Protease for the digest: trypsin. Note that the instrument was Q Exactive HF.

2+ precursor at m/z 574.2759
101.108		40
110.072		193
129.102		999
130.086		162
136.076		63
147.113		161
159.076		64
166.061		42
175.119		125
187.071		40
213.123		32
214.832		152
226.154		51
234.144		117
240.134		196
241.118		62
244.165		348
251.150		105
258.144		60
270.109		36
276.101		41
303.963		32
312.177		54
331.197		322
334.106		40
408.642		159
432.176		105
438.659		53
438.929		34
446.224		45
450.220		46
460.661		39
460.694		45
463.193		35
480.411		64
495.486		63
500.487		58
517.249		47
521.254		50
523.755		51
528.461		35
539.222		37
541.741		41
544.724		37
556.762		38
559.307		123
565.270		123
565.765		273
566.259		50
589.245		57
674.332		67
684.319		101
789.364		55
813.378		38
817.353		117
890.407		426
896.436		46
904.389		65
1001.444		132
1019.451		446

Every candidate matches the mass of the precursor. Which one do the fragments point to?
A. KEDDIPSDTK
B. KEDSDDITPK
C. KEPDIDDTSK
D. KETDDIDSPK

Selected: D, KETDDIDSPK.

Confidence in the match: very strong, 99%
Assigned peaks: 101.108 [a1] | 129.102 [y1-H2O] | 130.086 [y1-NH3] | 147.113 [y1] | 226.154 [y2-H2O] | 240.134 [b2-H2O] | 241.118 [b2-NH3] | 244.165 [y2] | 258.144 [b2] | 331.197 [y3] | 446.224 [y4] | 559.307 [y5] | 565.270 [precursor-H2O²⁺] | 565.765 [precursor-NH3²⁺] | 589.245 [b5] | 674.332 [y6] | 684.319 [b6-H2O] | 789.364 [y7] | 817.353 [b7] | 890.407 [y8] | 904.389 [b8] | 1001.444 [b9] | 1019.451 [y9]